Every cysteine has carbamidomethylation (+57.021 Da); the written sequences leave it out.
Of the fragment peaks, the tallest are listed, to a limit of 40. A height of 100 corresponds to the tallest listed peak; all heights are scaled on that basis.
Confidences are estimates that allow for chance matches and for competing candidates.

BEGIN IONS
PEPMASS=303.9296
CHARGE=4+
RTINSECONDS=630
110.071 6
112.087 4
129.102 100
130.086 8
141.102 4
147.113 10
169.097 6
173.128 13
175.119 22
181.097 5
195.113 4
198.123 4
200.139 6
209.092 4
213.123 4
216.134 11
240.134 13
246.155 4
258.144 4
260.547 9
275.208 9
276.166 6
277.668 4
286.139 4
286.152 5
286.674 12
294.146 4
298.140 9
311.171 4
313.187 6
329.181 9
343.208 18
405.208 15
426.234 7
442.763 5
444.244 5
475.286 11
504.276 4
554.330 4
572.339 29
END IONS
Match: AKEPSKPAEKK
Confidence: confident, 99%
Mods: none
Theoretical neutral mass: 1211.6874 Da
Precursor error: +1.6 ppm
Explained intensity: 57%
Bonds covered: 7 of 10
Species: Homo sapiens
Measured neutral mass: 1211.689 Da
Order not fixed by the main ion series: A1-K2, S5-K6, A8-E9
Peaks accounted for:
129.102,y1-H2O
130.086,y1-NH3
147.113,y1
200.139,b2
275.208,y2
277.668,y5-H2O++
286.674,y5++
298.140,PAE internal
311.171,b3-H2O
313.187,PSK internal
329.181,b3
426.234,b4
442.763,y8++
475.286,y4
554.330,y5-H2O
572.339,y5

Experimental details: Taxonomy: Homo sapiens. The proteins had been digested by trypsin. The peptide ions were fragmented by HCD.